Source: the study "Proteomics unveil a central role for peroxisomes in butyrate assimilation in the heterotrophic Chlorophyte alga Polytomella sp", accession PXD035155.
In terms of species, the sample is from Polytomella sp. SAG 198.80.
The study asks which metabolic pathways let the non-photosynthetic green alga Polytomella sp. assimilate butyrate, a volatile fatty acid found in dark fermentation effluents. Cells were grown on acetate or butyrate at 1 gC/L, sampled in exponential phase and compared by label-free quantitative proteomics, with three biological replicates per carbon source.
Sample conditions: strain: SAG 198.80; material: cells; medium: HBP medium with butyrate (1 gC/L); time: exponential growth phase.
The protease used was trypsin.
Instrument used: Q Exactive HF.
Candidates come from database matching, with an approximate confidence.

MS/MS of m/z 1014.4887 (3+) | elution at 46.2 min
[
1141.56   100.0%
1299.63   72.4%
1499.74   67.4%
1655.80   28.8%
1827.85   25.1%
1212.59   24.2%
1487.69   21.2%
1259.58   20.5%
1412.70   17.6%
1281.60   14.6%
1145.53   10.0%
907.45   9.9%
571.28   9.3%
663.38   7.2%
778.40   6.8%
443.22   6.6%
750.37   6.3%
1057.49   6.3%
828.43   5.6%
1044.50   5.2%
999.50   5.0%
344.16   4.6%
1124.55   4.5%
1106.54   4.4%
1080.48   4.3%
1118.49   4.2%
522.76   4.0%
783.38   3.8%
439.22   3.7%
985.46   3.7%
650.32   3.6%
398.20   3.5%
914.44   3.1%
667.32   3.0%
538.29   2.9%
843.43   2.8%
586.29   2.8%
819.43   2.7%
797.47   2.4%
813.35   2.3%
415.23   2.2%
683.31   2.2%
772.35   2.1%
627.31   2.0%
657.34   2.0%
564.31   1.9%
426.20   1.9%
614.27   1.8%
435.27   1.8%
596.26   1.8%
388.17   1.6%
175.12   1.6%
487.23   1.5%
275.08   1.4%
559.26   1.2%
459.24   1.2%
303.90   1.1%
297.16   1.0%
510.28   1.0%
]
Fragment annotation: 175.12 (y1) | 435.27 (y3) | 564.31 (y4) | 663.38 (y5) | 778.40 (y6) | 907.45 (y7) | 1044.50 (y8) | 522.76 (y8++) | 1141.56 (y9) | 571.28 (y9++) | 1212.59 (y10) | 1299.63 (y11) | 650.32 (y11++) | 1412.70 (y12) | 1499.74 (y13) | 750.37 (y13++) | 1655.80 (y15) | 828.43 (y15++) | 914.44 (y17++) | 999.50 (y19++) | 1106.54 (y21++) | 344.16 (b4) | 443.22 (b5) | 1124.55 (y9-NH3) | 1281.60 (y11-H2O) | 819.43 (y15-H2O++) | 426.20 (b5-NH3) | 813.35 (b9-NH3) | 415.23 (a5) | 275.08 (int(GGC[Carbamidomethyl])) | 388.17 (int(GGC[Carbamidomethyl]L))
Suggested sequence: TGANVGGC[Carbamidomethyl]LVDGLGDGVSISAPHEDVEFLR (0.99)
Modifications: carbamidomethylation on C8 | Cleavages seen: 18 of 29 | Protein match: 4-hydroxy-3-methylbut-2-en-1-yl diphosphate synthase (ferredoxin), chloroplastic (PPAR00522_LOCUS323, A0A7S0ULX5) | Protein positions: 556-585 | Residues whose order the peaks leave open: T1-N4, G6-L9, V10-D11, G12-L13, G14-D15, G16-V17, F28-L29